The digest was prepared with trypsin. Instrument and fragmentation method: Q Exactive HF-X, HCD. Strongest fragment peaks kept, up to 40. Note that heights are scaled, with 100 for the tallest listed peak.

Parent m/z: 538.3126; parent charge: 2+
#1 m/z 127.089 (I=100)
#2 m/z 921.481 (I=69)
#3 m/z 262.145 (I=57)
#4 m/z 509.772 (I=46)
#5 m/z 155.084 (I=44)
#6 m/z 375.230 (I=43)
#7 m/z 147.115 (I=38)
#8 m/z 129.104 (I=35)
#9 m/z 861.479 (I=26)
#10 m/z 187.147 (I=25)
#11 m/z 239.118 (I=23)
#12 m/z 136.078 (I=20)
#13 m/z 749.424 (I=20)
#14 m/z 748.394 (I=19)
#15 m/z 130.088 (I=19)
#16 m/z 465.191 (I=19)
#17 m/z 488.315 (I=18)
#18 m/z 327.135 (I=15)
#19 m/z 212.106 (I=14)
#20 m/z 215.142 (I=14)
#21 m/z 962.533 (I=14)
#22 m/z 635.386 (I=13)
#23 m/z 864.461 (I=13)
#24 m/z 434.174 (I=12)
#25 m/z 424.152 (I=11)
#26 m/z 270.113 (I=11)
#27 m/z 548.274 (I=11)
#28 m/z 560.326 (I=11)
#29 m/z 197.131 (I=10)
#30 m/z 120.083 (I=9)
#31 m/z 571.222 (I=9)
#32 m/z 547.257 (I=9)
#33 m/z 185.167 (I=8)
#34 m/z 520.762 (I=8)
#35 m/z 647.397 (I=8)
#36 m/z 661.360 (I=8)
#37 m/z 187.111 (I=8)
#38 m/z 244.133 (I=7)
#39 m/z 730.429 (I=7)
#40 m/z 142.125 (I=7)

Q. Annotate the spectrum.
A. 147.115 = y1 +K, 548.274 = y5, 661.360 = y6 +L, 748.394 = y7 +S, 861.479 = y8 +L, 962.533 = y9 +T, 215.142 = b2 +IT, 129.104 = y1-H2O, 130.088 = y1-NH3, 197.131 = b2-H2O, 187.147 = a2

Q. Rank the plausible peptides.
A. ITLSLSDAQK
Reliability: 0.99
Likely also present: GPGDNFIIDK (2+), giving 155.084 = b2, 212.106 = b3, 262.145 = y2, 327.135 = b4, 375.230 = y3, 488.315 = y4, 635.386 = y5, 864.461 = y7, 921.481 = y8